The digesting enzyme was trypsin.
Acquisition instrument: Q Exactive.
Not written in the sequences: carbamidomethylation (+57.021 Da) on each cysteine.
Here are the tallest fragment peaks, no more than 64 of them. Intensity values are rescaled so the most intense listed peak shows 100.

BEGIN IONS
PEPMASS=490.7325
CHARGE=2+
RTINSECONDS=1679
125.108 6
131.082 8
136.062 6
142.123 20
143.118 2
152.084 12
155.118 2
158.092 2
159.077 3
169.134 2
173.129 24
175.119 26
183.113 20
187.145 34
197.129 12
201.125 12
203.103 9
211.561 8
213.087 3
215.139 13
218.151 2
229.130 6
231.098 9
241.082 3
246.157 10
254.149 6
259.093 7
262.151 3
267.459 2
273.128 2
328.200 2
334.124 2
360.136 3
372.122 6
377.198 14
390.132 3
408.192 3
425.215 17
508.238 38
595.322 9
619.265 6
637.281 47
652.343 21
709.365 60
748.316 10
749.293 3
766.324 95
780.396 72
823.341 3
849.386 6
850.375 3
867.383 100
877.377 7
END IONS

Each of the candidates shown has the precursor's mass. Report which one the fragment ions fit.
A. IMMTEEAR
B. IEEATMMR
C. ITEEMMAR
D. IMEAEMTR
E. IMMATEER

ITEEMMAR, labeled C. The number of matched b and y ions is 3 for A, 2 for B, 7 for C, 2 for D and 2 for E.

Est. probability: 0.99
Fragment ions: 158.092 -> y(1)-NH3; 175.119 -> y(1); 187.145 -> a(2); 197.129 -> b(2)-H2O; 203.103 -> internal-TE-CO; 213.087 -> internal-TE-H2O; 215.139 -> b(2); 229.130 -> y(2)-NH3; 231.098 -> internal-TE; 241.082 -> internal-EE-H2O; 246.157 -> y(2); 259.093 -> internal-EE; 334.124 -> internal-MMA; 372.122 -> internal-EEM-H2O; 377.198 -> y(3); 390.132 -> internal-EEM; 508.238 -> y(4); 619.265 -> y(5)-H2O; 637.281 -> y(5); 748.316 -> y(6)-H2O; 749.293 -> y(6)-NH3; 766.324 -> y(6)